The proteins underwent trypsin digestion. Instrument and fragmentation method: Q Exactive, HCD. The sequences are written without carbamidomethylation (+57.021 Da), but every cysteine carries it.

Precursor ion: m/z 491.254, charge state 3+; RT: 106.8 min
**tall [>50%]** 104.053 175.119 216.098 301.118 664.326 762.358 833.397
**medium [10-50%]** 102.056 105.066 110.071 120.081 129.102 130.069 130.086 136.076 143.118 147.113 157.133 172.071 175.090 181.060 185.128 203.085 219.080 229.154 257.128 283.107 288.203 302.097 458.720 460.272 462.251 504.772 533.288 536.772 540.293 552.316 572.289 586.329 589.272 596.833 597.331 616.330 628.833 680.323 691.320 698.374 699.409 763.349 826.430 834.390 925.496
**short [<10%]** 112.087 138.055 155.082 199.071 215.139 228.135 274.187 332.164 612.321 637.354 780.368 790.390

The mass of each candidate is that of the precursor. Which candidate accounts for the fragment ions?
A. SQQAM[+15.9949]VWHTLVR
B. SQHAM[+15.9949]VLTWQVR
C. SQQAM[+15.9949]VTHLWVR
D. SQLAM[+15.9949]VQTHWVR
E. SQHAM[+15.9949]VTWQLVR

D
Matched b and y fragment ions: 4 for A, 4 for B, 6 for C, 11 for D and 4 for E.

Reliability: 0.99
Assignments: y1 = 175.119; y2 = 274.187; y3 = 460.272; y4 = 597.331; y5 = 698.374; y6 = 826.430; y7 = 925.496; y8^2 = 536.772; y9^2 = 572.289; y10^2 = 628.833; b2 = 216.098; y8-CH4SO^2 = 504.772; y9-CH4SO^2 = 540.293; y10-CH4SO^2 = 596.833; b2-NH3 = 199.071; internal LAM[+15.9949] = 332.164; Imm-M = 104.053; Imm-H = 110.071; Imm-R-NH3 = 112.087